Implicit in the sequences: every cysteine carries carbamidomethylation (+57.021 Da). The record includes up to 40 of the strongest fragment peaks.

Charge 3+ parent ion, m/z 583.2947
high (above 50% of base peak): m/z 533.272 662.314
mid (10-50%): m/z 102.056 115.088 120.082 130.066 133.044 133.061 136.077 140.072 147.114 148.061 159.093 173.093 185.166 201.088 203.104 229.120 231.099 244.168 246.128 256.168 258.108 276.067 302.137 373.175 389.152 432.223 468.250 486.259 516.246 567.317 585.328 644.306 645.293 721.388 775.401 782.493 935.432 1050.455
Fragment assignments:
  148.061 y1+ +E
  432.223 y3+ +RQ
  533.272 y4+ +T
  662.314 y5+ +E
  775.401 y6+ +L
  935.432 y7+ +C
  1050.455 y8+ +D
  231.099 b2+ +TQ[Deamidated]
  302.137 b3+ +A
  373.175 b4+ +A
  486.259 b5+ +L
  585.328 b6+ +V
  258.108 y2-H2O+
  516.246 y4-NH3+
  644.306 y5-H2O+
  645.293 y5-NH3+
  468.250 b5-H2O+
  567.317 b6-H2O+
  203.104 a2+
  173.093 int. Q[Deamidated]A-CO
  201.088 int. Q[Deamidated]A
  229.120 int. LD
  256.168 int. AAL
  276.067 int. DC
  389.152 int. LDC
  102.056 imm(E)
  133.044 imm(C(cam))
Sequence: TQ[Deamidated]AALVLDCLETRQE (near certain)
Formula: C72H122N20O28S; Precursor mass error: +9.4 ppm; Explained intensity: 72%; Cleavages seen: 12 of 14; Source protein: Formimidoyltransferase-cyclodeaminase (FTCD, O95954); Residues: 527-541; Stretches of unproven order: T1-Q2, R13-Q14

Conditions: The sample is from Homo sapiens. Frag. method: HCD.